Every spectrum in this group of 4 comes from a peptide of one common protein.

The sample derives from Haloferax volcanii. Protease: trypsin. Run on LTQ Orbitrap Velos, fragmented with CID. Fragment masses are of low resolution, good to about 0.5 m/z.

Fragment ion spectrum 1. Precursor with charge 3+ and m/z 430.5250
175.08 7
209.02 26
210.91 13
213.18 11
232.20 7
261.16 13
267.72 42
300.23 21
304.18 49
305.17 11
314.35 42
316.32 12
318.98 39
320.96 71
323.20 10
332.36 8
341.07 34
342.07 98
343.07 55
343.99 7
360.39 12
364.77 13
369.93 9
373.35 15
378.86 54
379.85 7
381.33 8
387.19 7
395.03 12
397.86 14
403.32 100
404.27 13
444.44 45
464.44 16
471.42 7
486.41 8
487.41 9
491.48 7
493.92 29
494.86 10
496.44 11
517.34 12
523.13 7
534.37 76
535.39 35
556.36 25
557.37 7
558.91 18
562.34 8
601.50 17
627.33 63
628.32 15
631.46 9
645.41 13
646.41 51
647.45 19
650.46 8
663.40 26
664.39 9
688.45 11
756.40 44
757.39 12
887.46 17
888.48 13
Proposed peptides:
- THMDAAEMVER - 99%
Fragment matches: 175.08 = y1 | 267.72 = y4^2 | 304.18 = y2 | 314.35 = b6^2 | 332.36 = y5^2 | 369.93 = b7-H2O^2 | 378.86 = b7^2 | 403.32 = y3 | 404.27 = y3 13C | 444.44 = b8^2 | 493.92 = b9^2 | 517.34 = y4-NH3 or y9-H2O^2 | 534.37 = y4 | 535.39 = y4 13C | 556.36 = b5 | 557.37 = b5 13C | 627.33 = b6 | 628.32 = b6 13C | 645.41 = y5-H2O | 663.40 = y5 | 664.39 = y5 13C | 756.40 = b7 | 757.39 = b7 13C | 887.46 = b8

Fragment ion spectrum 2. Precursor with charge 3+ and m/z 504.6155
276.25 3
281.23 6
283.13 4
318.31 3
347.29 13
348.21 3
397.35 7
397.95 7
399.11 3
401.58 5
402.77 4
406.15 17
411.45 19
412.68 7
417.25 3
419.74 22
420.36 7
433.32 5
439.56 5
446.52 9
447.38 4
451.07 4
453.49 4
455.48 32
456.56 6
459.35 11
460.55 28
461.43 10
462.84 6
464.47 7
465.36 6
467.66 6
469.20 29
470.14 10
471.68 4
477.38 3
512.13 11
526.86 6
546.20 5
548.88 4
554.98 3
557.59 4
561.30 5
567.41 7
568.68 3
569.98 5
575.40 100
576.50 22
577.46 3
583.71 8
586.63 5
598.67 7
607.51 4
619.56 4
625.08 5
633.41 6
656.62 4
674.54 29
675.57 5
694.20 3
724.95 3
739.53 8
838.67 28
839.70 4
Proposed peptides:
- FNHILNVVDLATR - 99%
Fragment matches: 276.25 = y2 | 347.29 = y3 | 419.74 = b7^2 | 460.55 = y4 or b8-H2O^2 | 469.20 = b8^2 | 575.40 = y5 | 576.50 = y5 13C | 674.54 = y6 | 675.57 = y6 13C | 739.53 = b6 | 838.67 = b7 | 839.70 = b7 13C

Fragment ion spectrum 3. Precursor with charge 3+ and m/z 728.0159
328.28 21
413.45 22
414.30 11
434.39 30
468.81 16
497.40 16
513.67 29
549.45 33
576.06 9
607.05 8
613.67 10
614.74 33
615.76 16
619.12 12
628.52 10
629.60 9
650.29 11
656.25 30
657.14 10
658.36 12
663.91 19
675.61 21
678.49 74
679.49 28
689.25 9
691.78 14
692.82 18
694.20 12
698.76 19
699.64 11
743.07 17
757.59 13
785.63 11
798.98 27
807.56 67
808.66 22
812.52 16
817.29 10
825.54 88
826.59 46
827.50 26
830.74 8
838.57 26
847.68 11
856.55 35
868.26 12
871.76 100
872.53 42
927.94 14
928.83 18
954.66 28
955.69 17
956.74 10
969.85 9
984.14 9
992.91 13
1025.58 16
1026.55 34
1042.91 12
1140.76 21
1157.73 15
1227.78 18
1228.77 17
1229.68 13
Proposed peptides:
- [Acetyl]-GVEIKESAVSDAEFEDMKR - 99%
Fragment matches: 328.28 = b3 | 413.45 = y6^2 or a4 | 434.39 = y3 | 549.45 = y4 | 614.74 = y10^2 or b12^2 | 663.91 = y11^2 | 678.49 = y5 | 743.07 = y13^2 | 757.59 = a7 | 785.63 = b7 | 807.56 = y14^2 | 825.54 = y6 | 826.59 = y6 13C | 838.57 = b8-H2O | 856.55 = b8 | 871.76 = y15^2 | 954.66 = y7 | 992.91 = y17^2 | 1025.58 = y8 | 1157.73 = b11 | 1227.78 = y10

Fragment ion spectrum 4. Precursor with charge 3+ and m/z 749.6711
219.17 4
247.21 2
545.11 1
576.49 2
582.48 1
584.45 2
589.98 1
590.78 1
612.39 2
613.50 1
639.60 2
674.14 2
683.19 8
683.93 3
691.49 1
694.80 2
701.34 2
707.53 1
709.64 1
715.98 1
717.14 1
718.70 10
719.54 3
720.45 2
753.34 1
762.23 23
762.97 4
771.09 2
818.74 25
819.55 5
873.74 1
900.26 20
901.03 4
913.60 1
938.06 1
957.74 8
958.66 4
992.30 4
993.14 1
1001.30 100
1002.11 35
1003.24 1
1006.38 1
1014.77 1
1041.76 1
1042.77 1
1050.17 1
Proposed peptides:
- FVSDYLSASVENEDDGGRMR - 99%
Fragment matches: 219.17 = a2 | 247.21 = b2 | 612.39 = b5 | 683.19 = y12^2 | 718.70 = y13^2 | 762.23 = y14^2 | 818.74 = y15^2 | 900.26 = y16^2 | 957.74 = y17^2 | 1001.30 = y18^2

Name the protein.
HD domain-containing protein (FQA18_16335, A0A558G785).

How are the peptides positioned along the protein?
GVEIKESAVSDAEFEDMKR (2-20), FVSDYLSASVENEDDGGRMR (21-40), FNHILNVVDLATR (51-63), THMDAAEMVER (170-180).

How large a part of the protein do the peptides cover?
The sequence coverage is 63 of 230 residues, equal to 27%.